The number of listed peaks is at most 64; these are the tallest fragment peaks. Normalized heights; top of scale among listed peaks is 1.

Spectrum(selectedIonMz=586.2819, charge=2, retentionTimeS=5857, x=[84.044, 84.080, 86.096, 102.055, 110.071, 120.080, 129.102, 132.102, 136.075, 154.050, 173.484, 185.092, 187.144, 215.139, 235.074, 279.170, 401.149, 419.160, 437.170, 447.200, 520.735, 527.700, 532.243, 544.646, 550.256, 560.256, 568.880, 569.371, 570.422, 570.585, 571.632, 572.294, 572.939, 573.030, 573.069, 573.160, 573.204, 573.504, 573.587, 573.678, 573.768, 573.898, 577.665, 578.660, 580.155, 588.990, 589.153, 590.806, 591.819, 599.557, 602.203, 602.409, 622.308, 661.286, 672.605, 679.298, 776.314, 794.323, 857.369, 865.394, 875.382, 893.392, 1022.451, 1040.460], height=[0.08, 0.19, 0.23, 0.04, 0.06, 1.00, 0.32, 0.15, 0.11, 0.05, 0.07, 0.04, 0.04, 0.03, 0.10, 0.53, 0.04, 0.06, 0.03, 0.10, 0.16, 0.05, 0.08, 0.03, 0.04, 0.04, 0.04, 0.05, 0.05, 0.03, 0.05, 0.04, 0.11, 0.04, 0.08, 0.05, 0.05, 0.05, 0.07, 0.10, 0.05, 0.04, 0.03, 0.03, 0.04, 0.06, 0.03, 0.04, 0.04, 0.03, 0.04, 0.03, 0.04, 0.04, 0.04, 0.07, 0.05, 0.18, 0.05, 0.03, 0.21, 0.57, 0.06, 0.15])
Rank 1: SM(+15.99)TTLEDVFL, 0.99
Modifications: oxidation on M2
Elemental formula: C51H82N10O19S
Monoisotopic mass: 1170.5478 Da
Mass error: +1.2 ppm
Share of listed intensity explained: 59%
Bonds covered: 7 of 9
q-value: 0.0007
Species: Homo sapiens
Precursor neutral mass: 1170.549 Da
Residues the ladder does not order: S1-M2
Fragment ions:
- 132.102: y1
- 279.170: y2
- 622.308: y5
- 235.074: b2
- 437.170: b4
- 550.256: b5
- 679.298: b6
- 794.323: b7
- 893.392: b8
- 1040.460: b9
- 419.160: b4-H2O
- 532.243: b5-H2O
- 661.286: b6-H2O
- 776.314: b7-H2O
- 875.382: b8-H2O
- 1022.451: b9-H2O
- 865.394: a8
- 187.144: TL-CO internal
- 215.139: TL internal
- 84.044: immonium E-H2O
- 86.096: immonium L/I
- 102.055: immonium E
- 120.080: immonium F

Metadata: Species sampled: Homo sapiens. Sample details: run type: fraction series; strain: SK-N-MC expressing HLA-A*02:01; material: cells; health: Ewing sarcoma; treatment: interferon gamma; dose: 100 IU/mL; time: 24 h; extract: HLA class I peptides (bb7.2 immunoprecipitation); fraction: 9. Proteolytic digestion was not part of the sample preparation. Mass spectrometer: Orbitrap Fusion. Fragmentation method: HCD.